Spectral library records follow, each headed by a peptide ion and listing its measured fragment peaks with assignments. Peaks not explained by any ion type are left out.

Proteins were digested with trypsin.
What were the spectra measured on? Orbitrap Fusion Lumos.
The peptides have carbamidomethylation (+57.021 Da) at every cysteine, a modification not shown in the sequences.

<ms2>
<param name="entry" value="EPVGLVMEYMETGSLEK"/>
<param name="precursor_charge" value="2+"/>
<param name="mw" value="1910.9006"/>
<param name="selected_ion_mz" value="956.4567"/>
<MZ>129.10 147.11 157.10 199.11 209.09 227.10 254.15 258.14 261.09 270.18 308.16 365.18 367.23 389.24 424.15 468.28 476.27 478.26 496.28 533.29 577.34 595.33 634.34 763.38 894.43 1057.49 1168.51 1186.53 1317.56 1416.62 1586.75</MZ>
<h>9 10 7 13 9 7 7 8 8 8 11 100 7 6 17 10 10 39 9 15 7 7 29 16 11 22 8 17 44 19 9</h>
<ann>"y1-18" "y1" "internal VG" "a2" "b2-18" "b2" "internal PVG" "y2-18" "internal ME" "internal VGL" "b3-18" "b4-18" "internal PVGL" "y3" "internal MEY" "a5" "y4" "b5-18" "b5" "y5" "b6-18" "b6" "y6" "y7" "y8" "y9" "y10-18" "y10" "y11" "y12" "y14"</ann>
</ms2>
Confidence: 0.99

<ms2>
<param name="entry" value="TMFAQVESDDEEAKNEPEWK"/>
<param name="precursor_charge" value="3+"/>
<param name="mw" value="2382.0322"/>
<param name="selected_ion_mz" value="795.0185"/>
<MZ>101.07 120.08 129.10 147.11 159.09 191.12 200.10 200.14 205.10 219.11 233.10 299.17 333.19 347.17 380.16 413.18 451.20 559.29 670.32 688.32 802.37 930.47 1001.51 1489.64 1576.68 1687.70 1705.71 1804.78 1915.82 2150.94</MZ>
<h>17 41 10 12 15 13 25 12 100 16 65 7 50 30 27 8 7 63 9 12 30 22 15 9 43 19 37 40 27 11</h>
<ann>"immonium Q" "immonium F" "y1-18" "y1" "immonium W" "internal FA-28" "internal AQ" "internal AK" "a2" "internal FA" "b2" "internal AQV" "y2" "internal FAQ" "b3" "internal PEW" "b4" "y4" "y5-18" "y5" "y6" "y7" "y8" "y12" "y13" "y14-18" "y14" "y15" "y16-17" "y18"</ann>
</ms2>
Confidence: 0.99

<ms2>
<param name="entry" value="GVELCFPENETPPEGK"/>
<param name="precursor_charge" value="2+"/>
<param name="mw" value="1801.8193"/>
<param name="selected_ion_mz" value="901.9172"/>
<MZ>102.05 120.08 129.10 133.04 157.10 204.13 227.10 274.12 280.11 286.14 308.11 315.17 324.16 341.14 381.17 385.15 403.16 430.23 470.19 509.27 527.28 571.23 628.33 668.29 871.40 1000.46 1079.50 1097.51 1244.58</MZ>
<h>4 2 19 5 18 6 4 4 5 18 3 3 4 3 2 4 3 15 4 10 100 5 10 3 4 3 4 31 8</h>
<ann>"immonium E" "immonium F" "a2" "immonium C(cam)" "b2" "y2" "internal PE" "internal LC" "internal CF-28" "b3" "internal CF" "y3-18" "internal PPE" "internal PEN" "internal PPEG" "internal ELC-18" "internal ELC" "y4" "internal PENE" "y5-18" "y5" "internal PENET" "y6" "internal PENETP" "y8" "y9" "y10-18" "y10" "y11"</ann>
</ms2>
Confidence: 0.99

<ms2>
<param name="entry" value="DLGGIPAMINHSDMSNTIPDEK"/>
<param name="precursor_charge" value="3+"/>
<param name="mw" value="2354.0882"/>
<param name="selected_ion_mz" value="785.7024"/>
<MZ>129.10 141.10 147.11 169.10 201.12 213.09 229.12 258.14 276.15 286.14 300.14 315.16 342.13 343.16 391.18 428.25 456.24 470.22 488.23 527.27 664.32 1236.53 1731.76 1882.82 1899.85</MZ>
<h>5 5 6 9 60 6 17 15 27 12 11 6 11 57 6 15 5 8 100 5 7 9 8 4 27</h>
<ann>"y1-18" "internal PA-28" "y1" "internal PA" "a2" "internal PD" "b2" "a3" "y2" "b3" "internal PAM" "a4" "internal PDE" "b4" "y3" "a5" "b5" "y4-18" "y4" "internal PAMIN" "internal PAMINH" "y11" "y15" "y17-17" "y17"</ann>
</ms2>
Confidence: 0.99